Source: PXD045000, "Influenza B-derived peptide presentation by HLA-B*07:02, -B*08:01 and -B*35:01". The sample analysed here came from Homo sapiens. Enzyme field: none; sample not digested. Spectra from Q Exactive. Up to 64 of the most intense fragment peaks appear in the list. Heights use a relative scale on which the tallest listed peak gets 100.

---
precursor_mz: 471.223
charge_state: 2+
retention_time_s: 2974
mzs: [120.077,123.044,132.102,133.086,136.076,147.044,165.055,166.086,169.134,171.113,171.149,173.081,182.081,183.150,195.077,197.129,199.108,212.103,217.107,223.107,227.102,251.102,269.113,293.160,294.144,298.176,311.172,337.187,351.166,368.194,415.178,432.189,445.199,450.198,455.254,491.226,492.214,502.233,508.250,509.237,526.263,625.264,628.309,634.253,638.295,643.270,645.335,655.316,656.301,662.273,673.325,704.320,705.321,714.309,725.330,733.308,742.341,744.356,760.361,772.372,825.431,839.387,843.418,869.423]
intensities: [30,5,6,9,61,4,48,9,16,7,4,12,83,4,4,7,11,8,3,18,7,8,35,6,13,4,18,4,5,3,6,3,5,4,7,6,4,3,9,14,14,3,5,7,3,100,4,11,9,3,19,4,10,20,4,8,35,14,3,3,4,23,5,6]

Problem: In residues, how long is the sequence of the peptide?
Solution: Residue count: 9.

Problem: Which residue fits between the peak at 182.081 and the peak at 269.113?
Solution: For a gap of 87.032, the match is serine (S), with residue mass 87.032.

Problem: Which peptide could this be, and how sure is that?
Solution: NPVGTGFSY - 0.99

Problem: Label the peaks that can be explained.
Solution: y1 182.08, imm Y 136.08, y2 269.11, b7 673.33, b3 311.17, internal PV-CO 169.13, b6 526.26, b6-NH3 509.24, b3-NH3 294.14, b7-H2O 655.32, b6-H2O 508.25, b7-NH3 656.30, b2 212.10, y2-H2O 251.10, internal PV 197.13, b3-H2O 293.16, b4-NH3 351.17, a7 645.34, b2-NH3 195.08, b8 760.36, b4 368.19

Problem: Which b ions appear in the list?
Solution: b2, b3, b4, b6, b7 and b8.

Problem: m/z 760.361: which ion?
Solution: m/z 760.361 is identified as b8, representing the first 8 residues (NPVGTGFS), charge 1+.

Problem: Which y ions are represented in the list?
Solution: y1 and y2.